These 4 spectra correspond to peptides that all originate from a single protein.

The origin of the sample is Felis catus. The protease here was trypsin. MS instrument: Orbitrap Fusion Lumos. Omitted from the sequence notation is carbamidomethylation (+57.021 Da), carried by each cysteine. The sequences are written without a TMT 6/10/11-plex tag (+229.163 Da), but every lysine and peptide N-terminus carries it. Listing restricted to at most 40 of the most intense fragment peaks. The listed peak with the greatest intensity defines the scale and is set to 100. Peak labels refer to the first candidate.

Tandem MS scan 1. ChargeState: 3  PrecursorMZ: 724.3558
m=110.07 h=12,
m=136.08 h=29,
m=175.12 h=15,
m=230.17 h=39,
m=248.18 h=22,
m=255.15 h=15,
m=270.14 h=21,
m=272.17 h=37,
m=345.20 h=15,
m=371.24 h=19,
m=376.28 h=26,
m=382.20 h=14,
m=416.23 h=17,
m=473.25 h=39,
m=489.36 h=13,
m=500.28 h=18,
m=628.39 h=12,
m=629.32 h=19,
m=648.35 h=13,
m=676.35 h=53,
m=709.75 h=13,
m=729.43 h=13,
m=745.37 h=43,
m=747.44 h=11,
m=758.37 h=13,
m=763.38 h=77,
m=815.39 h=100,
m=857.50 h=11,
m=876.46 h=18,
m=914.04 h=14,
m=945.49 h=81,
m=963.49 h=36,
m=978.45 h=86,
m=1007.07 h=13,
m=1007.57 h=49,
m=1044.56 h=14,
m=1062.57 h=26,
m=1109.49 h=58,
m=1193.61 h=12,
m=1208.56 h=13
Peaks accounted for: 175.12 (y1) | 272.17 (y2) | 371.24 (y3) | 500.28 (y4) | 629.32 (y5) | 758.37 (y6) | 815.39 (y7) | 978.45 (y8) | 1109.49 (y9) | 1208.56 (y10) | 416.23 (b2) | 676.35 (b4) | 763.38 (b5) | 876.46 (b6) | 963.49 (b7) | 1062.57 (b8) | 1193.61 (b9) | 255.15 (y2-NH3) | 745.37 (b5-H2O) | 945.49 (b7-H2O) | 1044.56 (b8-H2O) | 648.35 (a4) | 136.08 (imm. Y) | 230.17 (cleaved tag)
Proposed sequence: EGPYSISVMYGEEEVPR 0.99

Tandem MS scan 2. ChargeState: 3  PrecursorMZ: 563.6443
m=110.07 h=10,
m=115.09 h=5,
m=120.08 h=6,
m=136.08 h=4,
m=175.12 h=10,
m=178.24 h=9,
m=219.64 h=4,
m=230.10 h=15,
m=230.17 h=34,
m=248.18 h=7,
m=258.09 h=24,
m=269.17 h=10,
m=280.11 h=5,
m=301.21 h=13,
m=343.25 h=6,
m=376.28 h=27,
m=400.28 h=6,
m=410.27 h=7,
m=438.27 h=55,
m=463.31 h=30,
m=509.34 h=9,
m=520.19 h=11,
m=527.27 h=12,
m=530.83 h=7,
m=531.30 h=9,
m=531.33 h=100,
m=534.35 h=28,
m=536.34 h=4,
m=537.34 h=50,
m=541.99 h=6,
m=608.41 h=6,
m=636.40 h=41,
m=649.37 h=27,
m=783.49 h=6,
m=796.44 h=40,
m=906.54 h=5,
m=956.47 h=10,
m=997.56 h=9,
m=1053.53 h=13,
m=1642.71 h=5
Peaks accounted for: 376.28 (y1) | 463.31 (y2) | 534.35 (y3) | 649.37 (y4) | 796.44 (y5) | 956.47 (y6) | 1053.53 (y7) | 527.27 (y7 2+) | 301.21 (b1) | 438.27 (b2) | 219.64 (b2 2+) | 537.34 (b3) | 269.17 (b3 2+) | 636.40 (b4) | 410.27 (a2) | 509.34 (a3) | 608.41 (a4) | 230.10 (int(PC-CO)) | 258.09 (int(PC)) | 520.19 (int(PCFD)) | 110.07 (imm. H) | 120.08 (imm. F) | 230.17 (cleaved tag)
Proposed sequence: AHVVPCFDASK 0.99

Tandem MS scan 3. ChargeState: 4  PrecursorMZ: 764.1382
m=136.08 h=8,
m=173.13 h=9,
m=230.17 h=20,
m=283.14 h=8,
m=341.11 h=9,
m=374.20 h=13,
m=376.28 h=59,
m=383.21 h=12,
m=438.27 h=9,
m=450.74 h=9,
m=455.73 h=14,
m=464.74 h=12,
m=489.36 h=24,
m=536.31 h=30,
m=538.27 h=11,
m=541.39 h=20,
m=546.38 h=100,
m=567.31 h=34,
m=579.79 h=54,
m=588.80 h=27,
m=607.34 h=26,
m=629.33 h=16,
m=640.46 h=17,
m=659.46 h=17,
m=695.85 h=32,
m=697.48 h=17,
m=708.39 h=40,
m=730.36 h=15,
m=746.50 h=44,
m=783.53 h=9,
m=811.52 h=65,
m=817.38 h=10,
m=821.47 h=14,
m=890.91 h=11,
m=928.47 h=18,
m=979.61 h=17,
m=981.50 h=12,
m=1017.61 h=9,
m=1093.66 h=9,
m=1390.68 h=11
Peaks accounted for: 376.28 (y1) | 489.36 (y2) | 546.38 (y3) | 659.46 (y4) | 746.50 (y5) | 1017.61 (y8) | 438.27 (b2) | 567.31 (b3) | 383.21 (b5 2+) | 928.47 (b6) | 464.74 (b6 2+) | 538.27 (b7 2+) | 588.80 (b8 2+) | 1390.68 (b10) | 695.85 (b10 2+) | 890.91 (b13 2+) | 374.20 (b5-H2O 2+) | 455.73 (b6-H2O 2+) | 579.79 (b8-H2O 2+) | 629.33 (b9-H2O 2+) | 817.38 (b12-H2O 2+) | 136.08 (imm. Y) | 230.17 (cleaved tag)
Proposed sequence: AHEPTYFTVDCTEAGQGDVSIGIK 0.99

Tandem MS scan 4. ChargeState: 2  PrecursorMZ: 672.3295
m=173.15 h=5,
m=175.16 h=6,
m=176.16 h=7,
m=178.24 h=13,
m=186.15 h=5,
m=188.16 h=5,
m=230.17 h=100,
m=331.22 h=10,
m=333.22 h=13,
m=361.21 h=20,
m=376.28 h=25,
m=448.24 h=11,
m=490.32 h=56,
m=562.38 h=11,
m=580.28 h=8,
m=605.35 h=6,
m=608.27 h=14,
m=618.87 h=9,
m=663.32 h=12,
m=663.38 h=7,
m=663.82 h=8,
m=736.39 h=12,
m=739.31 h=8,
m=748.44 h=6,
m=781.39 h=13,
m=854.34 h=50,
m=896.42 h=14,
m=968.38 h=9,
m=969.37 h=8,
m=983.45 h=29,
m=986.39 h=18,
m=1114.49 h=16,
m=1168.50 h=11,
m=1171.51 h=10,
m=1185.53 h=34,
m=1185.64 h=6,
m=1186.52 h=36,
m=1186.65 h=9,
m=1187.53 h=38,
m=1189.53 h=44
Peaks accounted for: 376.28 (y1) | 490.32 (y2) | 605.35 (y3) | 736.39 (y4) | 896.42 (y5) | 983.45 (y6) | 361.21 (b1) | 448.24 (b2) | 608.27 (b3) | 739.31 (b4) | 854.34 (b5) | 968.38 (b6) | 333.22 (a1) | 580.28 (a3) | 663.32 (prec-H2O 2+) | 663.82 (prec-NH3 2+) | 230.17 (cleaved tag)
Proposed sequence: MSCMDNK 0.99

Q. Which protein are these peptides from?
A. Calponin-homology (CH) domain-containing protein (FLNA, A0ABI7VSR4).